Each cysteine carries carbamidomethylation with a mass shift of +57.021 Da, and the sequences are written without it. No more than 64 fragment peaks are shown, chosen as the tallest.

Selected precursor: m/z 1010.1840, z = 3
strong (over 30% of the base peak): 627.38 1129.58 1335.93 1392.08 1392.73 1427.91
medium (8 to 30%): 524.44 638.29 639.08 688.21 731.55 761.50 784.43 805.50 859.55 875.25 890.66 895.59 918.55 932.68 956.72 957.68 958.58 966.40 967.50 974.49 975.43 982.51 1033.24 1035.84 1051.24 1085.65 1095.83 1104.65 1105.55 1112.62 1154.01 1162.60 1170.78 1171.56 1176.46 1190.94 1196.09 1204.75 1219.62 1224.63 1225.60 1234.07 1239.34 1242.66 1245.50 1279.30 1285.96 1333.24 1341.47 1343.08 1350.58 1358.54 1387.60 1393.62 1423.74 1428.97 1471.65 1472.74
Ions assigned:
859.55	y7
1129.58	y10 +NGV
1242.66	y11 +I
1170.78	y22++
1245.50	b12
1358.54	b13 +L
1471.65	b14 +I
1085.65	b21++
1279.30	b24++ +QCV
1335.93	b25++ +L
1392.08	b26++ +L
1427.91	b27++ +A
1224.63	y11-H2O
1472.74	b14 13C
Leading candidate: VVETPYGEPSDALIEGEINGVQCVLLAR (fairly confident, 90%)
Modifications: only the fixed ones
Calculated mass: 3027.5223 Da
Precursor mass error: +2.6 ppm
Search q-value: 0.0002
Precursor neutral mass: 3027.530 Da
Order not shown by the fragments: V1-Y6, G7-A12, E15-E17, N19-V21, Q22-V24

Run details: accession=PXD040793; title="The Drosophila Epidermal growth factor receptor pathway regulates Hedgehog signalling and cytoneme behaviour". The sample is from Drosophila melanogaster. Recorded for this sample: material: whole larvae; genotype: act-Gal4, Gal80ts > UAS-Ihog-RFP; treatment: RFP-Trap pull-down of Ihog-RFP; time: 18 h transgene expression; extract: RFP-Trap immunoprecipitate. The sample was digested using trypsin. The mass spectrometer used was LTQ Orbitrap Velos, with CID as the fragmentation method. Fragment m/z values are accurate only to about 0.5.